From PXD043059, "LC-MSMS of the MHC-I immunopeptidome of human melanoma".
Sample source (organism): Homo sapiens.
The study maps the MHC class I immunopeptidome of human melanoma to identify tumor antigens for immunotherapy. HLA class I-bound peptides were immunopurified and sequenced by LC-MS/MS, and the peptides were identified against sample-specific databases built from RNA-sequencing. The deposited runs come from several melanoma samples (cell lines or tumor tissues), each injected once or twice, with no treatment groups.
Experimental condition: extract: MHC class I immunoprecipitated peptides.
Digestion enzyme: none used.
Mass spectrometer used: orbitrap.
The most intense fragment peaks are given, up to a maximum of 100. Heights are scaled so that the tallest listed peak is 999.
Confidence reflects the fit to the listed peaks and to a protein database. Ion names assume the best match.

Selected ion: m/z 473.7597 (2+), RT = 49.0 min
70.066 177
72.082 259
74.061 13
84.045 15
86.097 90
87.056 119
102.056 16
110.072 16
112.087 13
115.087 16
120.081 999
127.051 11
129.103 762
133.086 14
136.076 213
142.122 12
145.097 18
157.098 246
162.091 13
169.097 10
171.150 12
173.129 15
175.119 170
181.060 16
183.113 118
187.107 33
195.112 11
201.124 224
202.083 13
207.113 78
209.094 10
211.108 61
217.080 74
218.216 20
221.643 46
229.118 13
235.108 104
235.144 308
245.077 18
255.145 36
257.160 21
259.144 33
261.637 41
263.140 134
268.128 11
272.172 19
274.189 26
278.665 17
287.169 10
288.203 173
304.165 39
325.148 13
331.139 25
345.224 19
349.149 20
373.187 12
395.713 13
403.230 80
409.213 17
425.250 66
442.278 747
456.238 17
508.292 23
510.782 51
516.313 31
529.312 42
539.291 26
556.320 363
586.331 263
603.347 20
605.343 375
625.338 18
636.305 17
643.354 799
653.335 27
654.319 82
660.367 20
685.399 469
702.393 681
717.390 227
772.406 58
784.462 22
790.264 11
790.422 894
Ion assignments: 70.066 [imm. P], 72.082 [imm. V], 87.056 [imm. N], 112.087 [imm. R-NH3], 120.081 [imm. F], 129.103 [a2], 157.098 [b2], 169.097 [internal PA], 175.119 [y1], 202.083 [internal SN], 207.113 [internal FS-CO], 221.643 [y4++], 235.108 [internal FS], 257.160 [y2-NH3], 274.189 [y2], 278.665 [y5++], 304.165 [b3], 331.139 [internal FSN-H2O], 345.224 [y3], 349.149 [internal FSN], 373.187 [b4-H2O], 395.713 [y7++], 425.250 [y4-NH3], 442.278 [y4], 539.291 [y5-NH3], 556.320 [y5], 625.338 [y6-H2O], 643.354 [y6], 772.406 [b8], 790.422 [y7]
Match: GVFSNPAVR
Probability correct: 0.99
Chemical formula: C42H67N13O12 | Monoisotopic mass: 945.5032 Da | Explained intensity: 59% | Bond coverage: 7 of 8 | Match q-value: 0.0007 | Protein match: Secretory carrier-associated membrane protein 3 (SCAMP3, O14828) | Location: 321-329 | Order not fixed by the main ion series: G1-V2